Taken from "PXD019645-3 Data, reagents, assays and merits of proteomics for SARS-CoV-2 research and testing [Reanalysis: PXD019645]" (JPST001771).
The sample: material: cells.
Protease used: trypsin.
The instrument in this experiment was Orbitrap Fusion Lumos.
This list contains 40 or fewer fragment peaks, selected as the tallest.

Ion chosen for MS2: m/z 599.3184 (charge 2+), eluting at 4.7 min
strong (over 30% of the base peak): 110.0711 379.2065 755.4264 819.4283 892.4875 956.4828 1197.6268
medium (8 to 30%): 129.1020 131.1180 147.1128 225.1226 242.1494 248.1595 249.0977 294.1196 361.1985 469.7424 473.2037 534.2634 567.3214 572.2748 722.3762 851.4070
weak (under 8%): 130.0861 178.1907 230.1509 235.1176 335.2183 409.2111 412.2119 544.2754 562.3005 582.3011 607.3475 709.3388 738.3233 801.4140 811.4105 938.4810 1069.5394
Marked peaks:
mz,ion
147.1128,y1 +K
248.1595,y2 +T
607.3475,y5 +M(ox)LV
722.3762,y6 +D
819.4283,y7 +P
956.4828,y8 +H
242.1494,b2 +LQ
379.2065,b3 +H
738.3233,b6 +PDM(ox)
851.4070,b7 +L
129.1020,y1-H2O
130.0861,y1-NH3
230.1509,y2-H2O
755.4264,y7-CH4SO
801.4140,y7-H2O
892.4875,y8-CH4SO
938.4810,y8-H2O
469.7424,y8-H2O++
534.2634,y9-NH3++
225.1226,b2-NH3
361.1985,b3-H2O
567.3214,precursor-CH4SO++
1197.6268,precursor
235.1176,HP internal
473.2037,PDM(ox)L internal
572.2748,PDM(ox)LV internal
110.0711,imm(H)
Candidate peptides: {"LQHPDM(ox)LVTK": 0.99}
Monoisotopic mass: 1196.6223 Da
Explained intensity: 87%
Bond coverage: 8 of 9
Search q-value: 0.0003
Order not shown by the fragments: L1-Q2